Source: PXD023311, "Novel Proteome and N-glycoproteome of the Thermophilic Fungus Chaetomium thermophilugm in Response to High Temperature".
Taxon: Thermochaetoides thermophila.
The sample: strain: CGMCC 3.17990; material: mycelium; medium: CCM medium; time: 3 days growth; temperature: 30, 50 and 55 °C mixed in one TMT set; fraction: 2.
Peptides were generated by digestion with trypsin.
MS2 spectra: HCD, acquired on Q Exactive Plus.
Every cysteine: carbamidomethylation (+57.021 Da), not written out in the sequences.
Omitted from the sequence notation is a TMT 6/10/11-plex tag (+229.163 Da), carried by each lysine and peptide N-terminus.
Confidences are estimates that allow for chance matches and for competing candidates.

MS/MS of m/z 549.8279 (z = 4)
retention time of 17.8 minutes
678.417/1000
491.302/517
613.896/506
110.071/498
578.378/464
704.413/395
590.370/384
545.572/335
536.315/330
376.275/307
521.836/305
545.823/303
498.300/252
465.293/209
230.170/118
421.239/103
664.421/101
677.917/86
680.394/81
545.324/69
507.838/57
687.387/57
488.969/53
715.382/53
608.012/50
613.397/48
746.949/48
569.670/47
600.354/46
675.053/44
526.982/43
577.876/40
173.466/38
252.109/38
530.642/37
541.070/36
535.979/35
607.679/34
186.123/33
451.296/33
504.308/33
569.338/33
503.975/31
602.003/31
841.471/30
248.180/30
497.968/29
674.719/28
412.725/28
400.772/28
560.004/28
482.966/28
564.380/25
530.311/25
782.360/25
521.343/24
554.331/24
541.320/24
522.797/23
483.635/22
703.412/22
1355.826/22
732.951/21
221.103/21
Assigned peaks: y1 +K (376.275), y2 +D (491.302), y3 +V (590.370), y4 +N (704.413), y5 +H (841.471), y5²⁺ (421.239), b3²⁺ +KVN (400.772), b4²⁺ +E (465.293), b5²⁺ +I (521.836), b6²⁺ +L (578.378), b7²⁺ +A (613.896), b8 +E (1355.826), b8²⁺ (678.417), b9²⁺ +H (746.949), b9³⁺ (498.300), b10³⁺ +N (536.315), b11³⁺ +V (569.338), b12³⁺ +D (607.679), y4-NH3 (687.387), y5-NH3²⁺ (412.725), precursor-H2O⁴⁺ (545.324), precursor-NH3⁴⁺ (545.572), internal HN (252.109), immonium H (110.071), whole tag (230.170), precursor-NH3⁴⁺ isotope (545.823), b11³⁺ isotope (569.670), b12³⁺ isotope (608.012)
Possible peptides:
* KVNEILAEHNVDK | 99%
PTMs: only the fixed ones
Theoretical neutral mass: 2195.2883 Da
Error: -2.6 ppm
Bond coverage: 10 of 12
From protein: 2-oxoglutarate reductase (CTHT_0028080, G0S7G7)
Protein positions: 419-431
Organism: Chaetomium thermophilum
Neutral mass: 2195.282 Da
Residues whose order the peaks leave open: K1-N3